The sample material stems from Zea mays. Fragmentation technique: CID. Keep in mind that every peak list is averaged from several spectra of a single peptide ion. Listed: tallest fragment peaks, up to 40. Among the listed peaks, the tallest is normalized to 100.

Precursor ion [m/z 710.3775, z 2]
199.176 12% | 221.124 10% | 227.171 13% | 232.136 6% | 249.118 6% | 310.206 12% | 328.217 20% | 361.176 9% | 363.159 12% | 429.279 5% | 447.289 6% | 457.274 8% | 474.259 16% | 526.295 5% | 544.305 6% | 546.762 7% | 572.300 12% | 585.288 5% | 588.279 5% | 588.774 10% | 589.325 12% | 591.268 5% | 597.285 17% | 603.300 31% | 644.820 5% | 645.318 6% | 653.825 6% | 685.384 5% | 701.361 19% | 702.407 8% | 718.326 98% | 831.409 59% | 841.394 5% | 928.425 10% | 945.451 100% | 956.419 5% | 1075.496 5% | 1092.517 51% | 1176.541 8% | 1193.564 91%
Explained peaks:
199.176,a2
221.124,int. TF-CO
227.171,b2
232.136,y2
249.118,int. TF
310.206,b3-H2O
328.217,b3
361.176,y3
363.159,int. TFN
457.274,b4-H2O
474.259,y4
546.762,y9 2+
572.300,b5-NH3
585.288,y5-H2O
588.279,y10-H2O 2+
588.774,y10-NH3 2+
589.325,b5
597.285,y10 2+
603.300,y5
644.820,y11-H2O 2+
645.318,y11-NH3 2+
653.825,y11 2+
685.384,b6-NH3
701.361,parent-H2O 2+
702.407,b6
718.326,y6
831.409,y7
928.425,y8-NH3
945.451,y8
1075.496,y9-NH3
1092.517,y9
1176.541,y10-NH3
1193.564,y10
Leading candidate: LITFNLDELEGR [99%]
Modified residues: none | Intensity explained: 95% | Bonds covered: 10 of 11 | Order not shown by the fragments: G11-R12